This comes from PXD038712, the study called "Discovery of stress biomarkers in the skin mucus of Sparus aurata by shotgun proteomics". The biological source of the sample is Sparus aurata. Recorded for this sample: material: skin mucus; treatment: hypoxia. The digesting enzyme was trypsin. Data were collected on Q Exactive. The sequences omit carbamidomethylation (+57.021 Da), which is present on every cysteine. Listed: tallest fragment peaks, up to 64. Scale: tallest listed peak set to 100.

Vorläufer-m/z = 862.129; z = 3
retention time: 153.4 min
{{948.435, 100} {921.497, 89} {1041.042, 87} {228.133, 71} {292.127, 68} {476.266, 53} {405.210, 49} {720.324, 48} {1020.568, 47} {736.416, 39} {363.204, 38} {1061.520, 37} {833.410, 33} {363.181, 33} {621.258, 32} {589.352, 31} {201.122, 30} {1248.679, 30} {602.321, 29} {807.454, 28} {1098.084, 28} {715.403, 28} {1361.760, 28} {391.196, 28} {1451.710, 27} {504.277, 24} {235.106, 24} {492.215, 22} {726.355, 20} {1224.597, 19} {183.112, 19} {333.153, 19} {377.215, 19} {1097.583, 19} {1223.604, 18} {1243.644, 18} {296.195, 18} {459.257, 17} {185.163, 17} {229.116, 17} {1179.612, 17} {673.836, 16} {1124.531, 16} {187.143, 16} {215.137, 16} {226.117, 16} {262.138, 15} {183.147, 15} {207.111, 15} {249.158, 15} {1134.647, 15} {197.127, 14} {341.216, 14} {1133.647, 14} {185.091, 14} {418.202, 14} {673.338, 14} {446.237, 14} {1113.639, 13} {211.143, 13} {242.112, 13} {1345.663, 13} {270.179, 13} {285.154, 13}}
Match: VGAYLPGAHEEVLDIVNAFILTDK
Conf.: high
Mods: none
Chemical formula: C119H186N28O36
Theoretical neutral mass: 2583.3585 Da
Matched intensity: 66%
Bond coverage: 15 of 23
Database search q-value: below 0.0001
Protein's organism: Sparus aurata
Neutral mass: 2583.365 Da
Fragment matches:
921.50: y8
1041.04: y19 2+
228.13: b3
292.13: internal-GAY
476.27: y4
405.21: internal-GAYL
1020.57: y9
736.42: y6
363.18: y3
621.26: internal-PGAHEE
589.35: y5
201.12: internal-EV-CO
1248.68: y11
807.45: y7
1098.08: y20 2+ iso1
1361.76: y12
391.20: b4
1451.71: b14
504.28: b5
235.11: internal-AY
492.22: internal-PGAHE
726.36: b14 2+
333.15: internal-NAF
1097.58: y20 2+
1223.60: b12
229.12: internal-EV
1124.53: b11
187.14: internal-LT-CO
215.14: internal-LT
226.12: internal-PGA
262.14: y2
183.15: internal-LP-CO
207.11: internal-AY-CO
1134.65: y10 iso1
197.13: internal-LT-H2O
1133.65: y10
446.24: internal-NAFI
211.14: internal-LP
285.15: internal-VNA